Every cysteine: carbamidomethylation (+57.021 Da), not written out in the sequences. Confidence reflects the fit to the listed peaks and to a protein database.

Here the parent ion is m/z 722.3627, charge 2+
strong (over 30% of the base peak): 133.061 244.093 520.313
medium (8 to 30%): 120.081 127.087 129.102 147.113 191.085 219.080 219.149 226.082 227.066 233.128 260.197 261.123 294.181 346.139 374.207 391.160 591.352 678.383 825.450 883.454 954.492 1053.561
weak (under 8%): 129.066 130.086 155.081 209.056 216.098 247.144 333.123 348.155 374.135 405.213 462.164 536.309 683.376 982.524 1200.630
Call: DQFVEFSAPYLK
Match probability: 99%
Other candidates: none
Matched intensity: 68%
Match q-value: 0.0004
Precursor neutral mass: 1442.711 Da
Residues the ladder does not order: D1-Q2, P9-Y10
Peaks accounted for: 244.093 [b2], 520.313 [y4], 120.081 [imm. F], 391.160 [b3], 261.123 [internal-PY], 227.066 [b2-NH3], 954.492 [y8], 260.197 [y2], 147.113 [y1], 219.149 [internal-FV-CO], 374.207 [internal-PYL], 825.450 [y7], 226.082 [b2-H2O], 129.102 [y1-H2O], 678.383 [y6], 1053.561 [y9], 233.128 [internal-PY-CO], 591.352 [y5], 216.098 [a2], 130.086 [y1-NH3], 1200.630 [y10], 247.144 [internal-FV], 374.135 [b3-NH3]

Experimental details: The study covers Spodoptera frugiperda and Trichoplusia ni. Recorded for this sample: strain: Sf21; material: cells; extract: tryptic peptides, high pH reversed-phase prefractionated; method: MaxQuant Andromeda peak list, HCD FTMS. The sample was digested using trypsin. The software merged each recognised isotope cluster into one peak at charge 1.